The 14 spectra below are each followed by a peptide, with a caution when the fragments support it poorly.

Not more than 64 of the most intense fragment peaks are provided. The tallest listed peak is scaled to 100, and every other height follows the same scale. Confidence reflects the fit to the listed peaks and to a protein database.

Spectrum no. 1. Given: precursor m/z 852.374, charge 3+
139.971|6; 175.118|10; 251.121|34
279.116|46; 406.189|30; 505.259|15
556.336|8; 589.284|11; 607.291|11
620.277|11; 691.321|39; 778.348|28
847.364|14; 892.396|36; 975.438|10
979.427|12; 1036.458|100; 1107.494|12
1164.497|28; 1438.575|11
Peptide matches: {"MFISQPASPASGGC(cam)GAGSNSADVC(cam)AR": "99%"}
Peak assignments: y1 +R 175.118, y3 +C(cam)A 406.189, y4 +V 505.259, y5 +D 620.277, y6 +A 691.321, y7 +S 778.348, y8 +N 892.396, y9 +S 979.427, y10 +G 1036.458, y11 +A 1107.494, y12 +G 1164.497, y15 +GGC(cam) 1438.575, y18^2+ +PAS 847.364, b2 +MF 279.116, b5 +ISQ 607.291, b5-H2O 589.284, a2 251.121

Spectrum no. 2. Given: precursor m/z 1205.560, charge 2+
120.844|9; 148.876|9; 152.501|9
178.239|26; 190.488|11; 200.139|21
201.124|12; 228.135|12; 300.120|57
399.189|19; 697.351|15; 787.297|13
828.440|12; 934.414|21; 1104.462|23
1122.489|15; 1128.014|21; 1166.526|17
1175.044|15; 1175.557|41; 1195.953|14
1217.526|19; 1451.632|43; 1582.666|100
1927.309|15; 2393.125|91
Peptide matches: {"DIEEFYHTSISEMPSDVANLI": "60%", "none of these": "40%"}
Peak assignments: y8 828.440, y11 +SEM 1175.557, b9 1122.489, b12 +ISE 1451.632, b13 +M 1582.666, b9-H2O 1104.462, b10-H2O 1217.526, a2 201.124, int(NL-CO) 200.139, int(NL) 228.135, int(PSD) 300.120, int(PSDV) 399.189

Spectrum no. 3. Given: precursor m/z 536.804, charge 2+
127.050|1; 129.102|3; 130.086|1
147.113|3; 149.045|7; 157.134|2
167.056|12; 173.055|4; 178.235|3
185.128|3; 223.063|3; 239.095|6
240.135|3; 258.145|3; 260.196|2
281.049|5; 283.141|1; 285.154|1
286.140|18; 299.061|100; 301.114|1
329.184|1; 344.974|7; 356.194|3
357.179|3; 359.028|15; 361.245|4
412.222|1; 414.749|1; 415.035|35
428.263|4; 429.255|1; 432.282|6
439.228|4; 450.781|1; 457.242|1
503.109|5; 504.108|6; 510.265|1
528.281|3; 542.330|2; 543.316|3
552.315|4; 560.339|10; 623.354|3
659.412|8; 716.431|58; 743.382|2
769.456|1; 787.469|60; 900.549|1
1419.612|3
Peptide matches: {"GDIAGVQATIK": "99%"}
Peak assignments: y1 +K 147.113, y2 +I 260.196, y3 +T 361.245, y4 +A 432.282, y5 +Q 560.339, y6 +V 659.412, y7 +G 716.431, y8 +A 787.469, y9 +I 900.549, y9^2+ 450.781, b2 +GD 173.055, b3 +I 286.140, b4 +A 357.179, y1-H2O 129.102, y1-NH3 130.086, y5-H2O 542.330, y5-NH3 543.316, y8-H2O 769.456, a3 258.145, a4 329.184, int(IA-CO) 157.134, int(IA) 185.128, int(GVQ) 285.154, int(AGVQ) 356.194

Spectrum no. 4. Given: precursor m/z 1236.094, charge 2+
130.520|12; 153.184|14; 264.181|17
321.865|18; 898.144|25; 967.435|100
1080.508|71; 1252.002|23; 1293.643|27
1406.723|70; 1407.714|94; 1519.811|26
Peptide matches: {"YSEDDASALIINVLSTSQENSSK": "60%", "none of these": "40%"}
Peak assignments: y9 967.435, y10 +L 1080.508, y12 +NV 1293.643, y13 +I 1406.723, y14 +I 1519.811, y13 13C 1407.714

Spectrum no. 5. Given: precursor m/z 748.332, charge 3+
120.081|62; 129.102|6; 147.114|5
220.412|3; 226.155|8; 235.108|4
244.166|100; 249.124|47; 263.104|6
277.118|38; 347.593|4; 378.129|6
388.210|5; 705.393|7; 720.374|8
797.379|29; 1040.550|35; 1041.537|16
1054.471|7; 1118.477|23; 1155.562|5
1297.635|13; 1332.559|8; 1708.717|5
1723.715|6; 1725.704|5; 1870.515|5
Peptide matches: {"FEEDFDVSSM(ox)PAELRDDPK": "60%", "none of these": "40%"}
Peak assignments: y1 +K 147.114, y2 +P 244.166, y9 1040.550, b2 +FE 277.118, y1-H2O 129.102, y2-H2O 226.155, y12-CH4SO 1297.635, a2 249.124, int(DF-CO) 235.108, int(DF) 263.104, int(DFD) 378.129, imm(F) 120.081

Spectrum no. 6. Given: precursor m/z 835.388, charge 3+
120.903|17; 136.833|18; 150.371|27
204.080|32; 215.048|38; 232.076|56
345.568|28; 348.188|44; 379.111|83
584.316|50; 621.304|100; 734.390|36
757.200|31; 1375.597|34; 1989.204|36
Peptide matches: {"AC(cam)M(ox)LAVEEAHQSDVNVISWNSK": "60%", "none of these": "40%"}
Peak assignments: y3 +NSK 348.188, y5 +SW 621.304, y6 +I 734.390, b2 +AC(cam) 232.076, b3 +M(ox) 379.111, a2 204.080

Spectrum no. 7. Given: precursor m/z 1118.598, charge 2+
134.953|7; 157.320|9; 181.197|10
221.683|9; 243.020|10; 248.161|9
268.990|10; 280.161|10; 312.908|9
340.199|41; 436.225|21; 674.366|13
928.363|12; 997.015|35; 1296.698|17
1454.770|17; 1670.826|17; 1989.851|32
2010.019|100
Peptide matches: {"IIPNKSEGTFTIIDTGIGMTK": "90%"}
Peak assignments: y2 +TK 248.161, y4 +GM 436.225, y12 1296.698, y14 +GT 1454.770, y16 +SE 1670.826, y19 +PNK 2010.019, y19-NH3^2+ 997.015, int(PNK) 340.199

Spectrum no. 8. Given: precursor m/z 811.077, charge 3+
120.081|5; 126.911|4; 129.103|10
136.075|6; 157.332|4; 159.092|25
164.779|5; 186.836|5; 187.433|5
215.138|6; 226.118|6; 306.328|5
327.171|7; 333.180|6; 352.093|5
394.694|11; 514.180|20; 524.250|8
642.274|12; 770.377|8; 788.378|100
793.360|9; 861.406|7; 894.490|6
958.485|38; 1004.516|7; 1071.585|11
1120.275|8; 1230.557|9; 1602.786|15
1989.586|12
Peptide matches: {"QPTPPPDQWAEILGIPGEDDKK": "90%"}
Peak assignments: y7 788.378, y7^2+ 394.694, y9 +GI 958.485, y10 +L 1071.585, y18^2+ 1004.516, b2 +QP 226.118, b3 +T 327.171, b8 861.406, y1-H2O 129.103, y7-H2O 770.377, b11-NH3 1230.557, int(PGEDD) 514.180, int(PGEDDK) 642.274, imm(W) 159.092

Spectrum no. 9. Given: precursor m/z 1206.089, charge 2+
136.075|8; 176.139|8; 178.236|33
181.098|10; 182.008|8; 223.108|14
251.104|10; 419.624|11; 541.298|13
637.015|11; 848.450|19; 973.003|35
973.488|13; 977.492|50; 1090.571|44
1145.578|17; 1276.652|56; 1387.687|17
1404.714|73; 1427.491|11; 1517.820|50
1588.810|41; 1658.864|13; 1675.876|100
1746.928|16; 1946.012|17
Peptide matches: {"YSTDPTASALQWLEAEQTSGKK": "99%"}
Peak assignments: y8 848.450, y9 +E 977.492, y10 +L 1090.571, y11 +W 1276.652, y12 +Q 1404.714, y13 +L 1517.820, y14 +A 1588.810, y15 +S 1675.876, y16 +A 1746.928, y18^2+ +PT 973.003, b2 +YS 251.104, y12-NH3 1387.687, y15-NH3 1658.864, a2 223.108, int(PTASAL) 541.298, imm(Y) 136.075

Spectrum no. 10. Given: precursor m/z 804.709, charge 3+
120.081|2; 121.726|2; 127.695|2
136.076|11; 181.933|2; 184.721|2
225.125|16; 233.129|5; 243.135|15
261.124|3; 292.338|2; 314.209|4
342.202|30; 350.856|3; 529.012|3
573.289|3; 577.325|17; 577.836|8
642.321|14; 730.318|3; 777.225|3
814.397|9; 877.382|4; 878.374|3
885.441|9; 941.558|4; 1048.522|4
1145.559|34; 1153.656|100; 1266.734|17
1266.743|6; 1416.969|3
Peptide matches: {"DPEGPYAFYNIPYATAPTGPDR": "90%"}
Peak assignments: y6 642.321, y8 +TA 814.397, y9 +A 885.441, y10 +Y 1048.522, y11 +P 1145.559, y11^2+ 573.289, b7 730.318, b8 +F 877.382, imm(F) 120.081, imm(Y) 136.076

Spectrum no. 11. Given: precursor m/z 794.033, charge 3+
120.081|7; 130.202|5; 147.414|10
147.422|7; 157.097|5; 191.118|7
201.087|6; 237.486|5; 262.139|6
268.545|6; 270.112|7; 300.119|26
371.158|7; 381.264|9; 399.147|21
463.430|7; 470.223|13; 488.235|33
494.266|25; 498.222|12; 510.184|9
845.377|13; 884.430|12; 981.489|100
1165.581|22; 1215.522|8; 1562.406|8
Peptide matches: {"FAEPGDEVPSDAPSPPLADPEDK": "90%"}
Peak assignments: y2 +DK 262.139, y4 +PE 488.235, y8 884.430, y9 +P 981.489, y11 +PS 1165.581, b8 845.377, b12 1215.522, y4-H2O 470.223, a2 191.118, int(AE) 201.087, int(PSD) 300.119, int(PSDA) 371.158, int(PGDEV) 498.222, imm(F) 120.081

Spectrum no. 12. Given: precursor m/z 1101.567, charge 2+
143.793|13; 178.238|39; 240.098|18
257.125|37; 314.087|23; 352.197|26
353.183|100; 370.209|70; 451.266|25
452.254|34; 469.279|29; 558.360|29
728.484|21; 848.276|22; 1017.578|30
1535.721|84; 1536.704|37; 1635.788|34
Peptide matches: {"QQLVVVGEC(cam)GDSMAAVQGLLK": "90%"}
Peak assignments: y5 558.360, y10 1017.578, y15 1535.721, b2 +QQ 257.125, b3 +L 370.209, b4 +V 469.279, b2-NH3 240.098, b3-H2O 352.197, b3-NH3 353.183, b4-H2O 451.266, b4-NH3 452.254

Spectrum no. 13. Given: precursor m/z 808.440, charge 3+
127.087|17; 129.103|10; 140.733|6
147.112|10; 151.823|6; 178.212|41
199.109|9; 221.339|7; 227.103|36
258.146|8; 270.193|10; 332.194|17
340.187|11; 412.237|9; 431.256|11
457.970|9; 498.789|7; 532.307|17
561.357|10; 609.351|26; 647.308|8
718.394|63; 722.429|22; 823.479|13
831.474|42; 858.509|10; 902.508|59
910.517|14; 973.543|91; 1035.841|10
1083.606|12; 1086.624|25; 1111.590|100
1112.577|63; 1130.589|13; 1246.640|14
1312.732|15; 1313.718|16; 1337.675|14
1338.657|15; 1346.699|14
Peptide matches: {"RIPQNITSSNPEIAAIWTVGQK": "99%"}
Peak assignments: y1 +K 147.112, y3 +GQ 332.194, y4 +V 431.256, y5 +T 532.307, y6 +W 718.394, y7 +I 831.474, y8 +A 902.508, y9 +A 973.543, y10 +I 1086.624, y12 +PE 1312.732, b2 +RI 270.193, b5 +PQN 609.351, b6 +I 722.429, b7 +T 823.479, b7^2+ 412.237, b8 +S 910.517, b10 +SN 1111.590, b12 +PE 1337.675, y1-H2O 129.103, y2-NH3 258.146, b2-NH3^2+ 127.087, b21-NH3^2+ 1130.589, int(PE-CO) 199.109, int(PE) 227.103, int(PEI) 340.187

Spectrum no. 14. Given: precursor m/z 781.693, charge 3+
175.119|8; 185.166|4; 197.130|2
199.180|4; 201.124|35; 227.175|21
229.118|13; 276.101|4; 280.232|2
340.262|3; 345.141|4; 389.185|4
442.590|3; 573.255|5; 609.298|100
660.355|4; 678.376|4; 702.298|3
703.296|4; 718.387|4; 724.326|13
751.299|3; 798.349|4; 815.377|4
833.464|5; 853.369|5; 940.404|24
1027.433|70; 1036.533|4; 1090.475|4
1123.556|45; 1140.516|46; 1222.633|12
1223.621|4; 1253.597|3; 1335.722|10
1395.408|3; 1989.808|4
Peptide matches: {"DITNEELM(ox)QILSSEDPSSYR": "99%"}
Peak assignments: y1 +R 175.119, y5 609.298, y6 +D 724.326, y7 +E 853.369, y8 +S 940.404, y9 +S 1027.433, y10 +L 1140.516, y11 +I 1253.597, b2 +DI 229.118, b5 +TNE 573.255, b6 +E 702.298, b7 +L 815.377, b9 +M(ox)Q 1090.475, b7-NH3 798.349, a2 201.124, int(IL-CO) 199.180, int(IL) 227.175, int(M(ox)Q) 276.101, int(TNE) 345.141, int(LM(ox)Q) 389.185

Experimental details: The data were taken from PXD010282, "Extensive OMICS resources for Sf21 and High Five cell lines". Species in the dataset: Spodoptera frugiperda and Trichoplusia ni. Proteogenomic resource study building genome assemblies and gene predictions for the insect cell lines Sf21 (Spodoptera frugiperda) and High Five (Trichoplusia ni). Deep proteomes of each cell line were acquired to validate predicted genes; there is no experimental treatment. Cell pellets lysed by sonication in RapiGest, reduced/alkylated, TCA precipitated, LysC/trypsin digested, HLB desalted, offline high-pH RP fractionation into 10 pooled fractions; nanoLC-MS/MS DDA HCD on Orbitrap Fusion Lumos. Proteolysis was carried out with trypsin. Peaks come from MaxQuant's processed lists, in which most multiply charged fragments are given as 1+.